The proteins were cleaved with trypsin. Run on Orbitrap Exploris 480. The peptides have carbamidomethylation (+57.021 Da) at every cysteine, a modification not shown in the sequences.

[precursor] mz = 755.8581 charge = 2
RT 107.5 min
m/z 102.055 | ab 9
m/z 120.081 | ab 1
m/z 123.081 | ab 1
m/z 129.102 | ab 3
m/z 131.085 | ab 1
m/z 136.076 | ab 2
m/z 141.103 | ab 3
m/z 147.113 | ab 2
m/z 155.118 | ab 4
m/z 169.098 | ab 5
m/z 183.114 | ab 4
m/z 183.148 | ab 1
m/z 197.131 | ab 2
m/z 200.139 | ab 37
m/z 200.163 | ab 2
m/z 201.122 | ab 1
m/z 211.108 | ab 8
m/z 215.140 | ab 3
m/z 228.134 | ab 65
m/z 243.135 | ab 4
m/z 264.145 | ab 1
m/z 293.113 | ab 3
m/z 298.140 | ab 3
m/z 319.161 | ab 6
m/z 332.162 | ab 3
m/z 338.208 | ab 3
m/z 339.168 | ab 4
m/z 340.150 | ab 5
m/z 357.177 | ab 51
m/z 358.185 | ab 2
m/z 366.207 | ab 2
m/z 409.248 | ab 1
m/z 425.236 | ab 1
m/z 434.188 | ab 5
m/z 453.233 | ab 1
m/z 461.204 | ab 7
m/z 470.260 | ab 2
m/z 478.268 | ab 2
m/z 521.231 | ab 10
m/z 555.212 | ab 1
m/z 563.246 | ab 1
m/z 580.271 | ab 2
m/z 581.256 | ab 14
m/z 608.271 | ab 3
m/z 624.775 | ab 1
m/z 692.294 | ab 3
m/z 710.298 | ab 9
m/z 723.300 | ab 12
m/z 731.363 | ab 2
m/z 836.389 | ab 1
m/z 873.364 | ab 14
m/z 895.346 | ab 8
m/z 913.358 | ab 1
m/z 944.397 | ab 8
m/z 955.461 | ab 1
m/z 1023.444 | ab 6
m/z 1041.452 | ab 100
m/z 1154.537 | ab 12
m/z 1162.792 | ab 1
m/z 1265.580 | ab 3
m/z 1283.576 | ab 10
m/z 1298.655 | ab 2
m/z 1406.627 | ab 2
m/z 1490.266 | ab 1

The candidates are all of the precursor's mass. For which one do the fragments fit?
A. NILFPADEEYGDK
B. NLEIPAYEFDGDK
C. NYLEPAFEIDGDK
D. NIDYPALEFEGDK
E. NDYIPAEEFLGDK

B, peptide NLEIPAYEFDGDK.

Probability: 0.99
Marked peaks:
  102.055 imm. E
  120.081 imm. F
  129.102 y1-H2O
  136.076 imm. Y
  141.103 PA-CO internal
  147.113 y1
  169.098 PA internal
  200.139 a2
  211.108 b2-NH3
  215.140 LE-CO internal
  228.134 b2
  243.135 LE internal
  293.113 YE internal
  319.161 y3
  332.162 PAY internal
  339.168 b3-H2O
  340.150 b3-NH3
  357.177 b3
  434.188 y4
  453.233 b4-NH3
  461.204 PAYE internal
  470.260 b4
  521.231 y9²⁺
  555.212 YEFD internal
  563.246 y5-H2O
  581.256 y5
  608.271 PAYEF internal
  692.294 y6-H2O
  710.298 y6
  723.300 PAYEFD internal
  873.364 y7
  944.397 y8
  1023.444 y9-H2O
  1041.452 y9
  1154.537 y10
  1265.580 y11-H2O
  1283.576 y11